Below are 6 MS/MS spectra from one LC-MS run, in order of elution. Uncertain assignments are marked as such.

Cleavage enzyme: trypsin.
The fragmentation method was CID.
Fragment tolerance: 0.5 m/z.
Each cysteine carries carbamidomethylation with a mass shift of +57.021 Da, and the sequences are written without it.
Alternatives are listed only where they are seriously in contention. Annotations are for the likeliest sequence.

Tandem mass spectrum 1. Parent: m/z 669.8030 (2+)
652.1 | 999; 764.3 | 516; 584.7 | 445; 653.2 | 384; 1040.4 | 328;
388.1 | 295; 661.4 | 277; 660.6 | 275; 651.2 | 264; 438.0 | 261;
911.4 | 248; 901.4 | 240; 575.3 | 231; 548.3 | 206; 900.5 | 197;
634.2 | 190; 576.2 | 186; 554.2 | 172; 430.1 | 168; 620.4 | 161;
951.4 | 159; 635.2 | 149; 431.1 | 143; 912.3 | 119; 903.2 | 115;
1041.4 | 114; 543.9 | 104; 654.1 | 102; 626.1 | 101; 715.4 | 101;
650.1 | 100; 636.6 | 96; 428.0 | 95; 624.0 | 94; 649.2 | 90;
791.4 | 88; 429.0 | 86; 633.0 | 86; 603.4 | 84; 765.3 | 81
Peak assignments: [(388.1, "y4"), (548.3, "y5"), (764.3, "y7"), (911.4, "y8"), (1040.4, "y9"), (584.7, "y10^2+"), (620.4, "y11^2+"), (575.3, "b5"), (791.4, "b7"), (951.4, "b8"), (660.6, "p-18^2+"), (765.3, "y7 M+1"), (912.3, "y8 M+1"), (1041.4, "y9 M+1")]
Possible sequences: {"VAQEFSECPSGK": "confident, 99%"}
Modified residues: only the fixed ones; Intensity explained: 40%; Measured neutral mass: 1337.591 Da

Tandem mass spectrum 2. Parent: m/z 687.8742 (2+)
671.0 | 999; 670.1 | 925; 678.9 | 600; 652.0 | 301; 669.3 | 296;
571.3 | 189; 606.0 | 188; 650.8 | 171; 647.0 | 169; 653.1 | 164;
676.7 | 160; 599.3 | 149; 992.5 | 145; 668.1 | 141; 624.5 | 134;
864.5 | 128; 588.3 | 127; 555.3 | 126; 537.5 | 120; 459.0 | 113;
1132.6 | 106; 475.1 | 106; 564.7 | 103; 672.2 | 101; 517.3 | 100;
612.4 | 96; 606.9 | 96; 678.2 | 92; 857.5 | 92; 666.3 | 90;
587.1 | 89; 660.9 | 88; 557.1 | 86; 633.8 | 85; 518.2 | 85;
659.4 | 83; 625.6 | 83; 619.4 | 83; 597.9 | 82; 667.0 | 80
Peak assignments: [(619.4, "y6"), (864.5, "y9"), (992.5, "y11"), (669.3, "b8"), (678.9, "p-18^2+")]
Possible sequences: {"VAIVGAGTSGLAACK": "probable, 90%"}
Modified residues: only the fixed ones; Intensity explained: 17%; Measured neutral mass: 1373.734 Da

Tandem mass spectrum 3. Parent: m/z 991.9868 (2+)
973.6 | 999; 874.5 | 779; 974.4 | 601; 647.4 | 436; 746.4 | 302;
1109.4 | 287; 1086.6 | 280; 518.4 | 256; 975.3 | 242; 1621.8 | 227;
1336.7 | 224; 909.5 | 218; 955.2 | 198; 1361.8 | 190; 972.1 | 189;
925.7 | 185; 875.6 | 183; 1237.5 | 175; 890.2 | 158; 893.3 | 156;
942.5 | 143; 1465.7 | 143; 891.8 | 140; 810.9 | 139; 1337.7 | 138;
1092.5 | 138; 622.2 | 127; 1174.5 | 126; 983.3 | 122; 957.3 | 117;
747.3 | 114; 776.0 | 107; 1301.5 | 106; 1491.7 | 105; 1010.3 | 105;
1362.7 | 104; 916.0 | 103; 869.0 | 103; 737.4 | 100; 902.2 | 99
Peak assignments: [(518.4, "y5"), (647.4, "y6"), (746.4, "y7"), (874.5, "y8"), (973.6, "y9"), (1086.6, "y10"), (1361.8, "y13"), (622.2, "b5"), (1109.4, "b10"), (1237.5, "b11"), (1336.7, "b12"), (1465.7, "b13"), (1621.8, "b15"), (1092.5, "b10-17"), (983.3, "p-18^2+"), (747.3, "y7 M+1"), (875.6, "y8 M+1"), (1337.7, "b12 M+1"), (1362.7, "y13 M+1")]
Possible sequences: {"SNQYESTSLVQVEGVNTK": "confident, 99%"}
Modified residues: none; Intensity explained: 60%; Measured neutral mass: 1981.959 Da

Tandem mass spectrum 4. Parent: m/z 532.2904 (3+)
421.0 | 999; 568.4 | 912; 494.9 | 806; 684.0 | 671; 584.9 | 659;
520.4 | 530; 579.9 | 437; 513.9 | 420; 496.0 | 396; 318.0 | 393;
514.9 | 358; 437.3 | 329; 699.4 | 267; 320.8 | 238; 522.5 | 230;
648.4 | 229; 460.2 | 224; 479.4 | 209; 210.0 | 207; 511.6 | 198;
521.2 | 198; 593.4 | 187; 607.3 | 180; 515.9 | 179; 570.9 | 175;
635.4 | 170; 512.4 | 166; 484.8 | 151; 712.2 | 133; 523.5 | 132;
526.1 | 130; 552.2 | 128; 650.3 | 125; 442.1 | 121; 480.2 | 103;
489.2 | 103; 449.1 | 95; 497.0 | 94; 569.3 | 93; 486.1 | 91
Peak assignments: [(437.3, "y3"), (650.3, "y5"), (494.9, "y8^2+"), (568.4, "y9^2+"), (712.2, "y12^2+"), (460.2, "b5"), (607.3, "b6"), (579.9, "b11^2+")]
Possible sequences: {"ATSSIFPLQNVYVR": "probable, 90%"}
Modified residues: none; Intensity explained: 27%; Measured neutral mass: 1593.849 Da

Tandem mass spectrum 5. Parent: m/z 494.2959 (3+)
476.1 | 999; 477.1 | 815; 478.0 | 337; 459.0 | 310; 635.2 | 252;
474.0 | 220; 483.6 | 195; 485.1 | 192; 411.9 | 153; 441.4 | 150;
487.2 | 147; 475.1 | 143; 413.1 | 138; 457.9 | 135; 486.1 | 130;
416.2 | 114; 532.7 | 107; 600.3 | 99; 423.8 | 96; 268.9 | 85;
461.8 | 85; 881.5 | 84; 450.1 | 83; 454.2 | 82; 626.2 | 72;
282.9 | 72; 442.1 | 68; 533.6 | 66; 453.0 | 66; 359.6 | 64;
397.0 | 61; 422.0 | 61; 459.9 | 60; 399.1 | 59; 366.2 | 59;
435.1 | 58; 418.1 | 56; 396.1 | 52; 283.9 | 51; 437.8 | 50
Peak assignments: [(416.2, "y3"), (487.2, "y4"), (600.3, "y5"), (635.2, "y11^2+"), (881.5, "b8"), (441.4, "b8^2+"), (399.1, "y3-17")]
Possible sequences: {"LVTPEELVLALQR": "probable, 90%"}
Modified residues: none; Intensity explained: 15%; Measured neutral mass: 1479.866 Da

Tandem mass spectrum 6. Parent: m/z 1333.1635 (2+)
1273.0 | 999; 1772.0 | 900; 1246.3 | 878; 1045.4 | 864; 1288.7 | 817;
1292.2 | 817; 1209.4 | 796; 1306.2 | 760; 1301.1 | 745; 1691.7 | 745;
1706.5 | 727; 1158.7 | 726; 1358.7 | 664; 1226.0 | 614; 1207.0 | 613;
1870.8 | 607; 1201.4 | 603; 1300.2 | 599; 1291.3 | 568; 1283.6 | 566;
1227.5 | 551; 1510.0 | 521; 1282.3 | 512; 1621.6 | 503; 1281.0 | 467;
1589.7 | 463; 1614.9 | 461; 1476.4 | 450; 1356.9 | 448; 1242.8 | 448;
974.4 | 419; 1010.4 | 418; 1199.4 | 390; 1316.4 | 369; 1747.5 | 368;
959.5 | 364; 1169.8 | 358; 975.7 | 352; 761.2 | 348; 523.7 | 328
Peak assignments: [(974.4, "y9"), (1045.4, "y10"), (1158.7, "y11"), (1356.9, "y13"), (1772.0, "y18"), (1691.7, "b17"), (761.2, "b7-18")]
Possible sequences: {"SQDYDIGDGTTGVVVLAGSLLEQAEK": "possible, 60%"}
Measured neutral mass: 2664.312 Da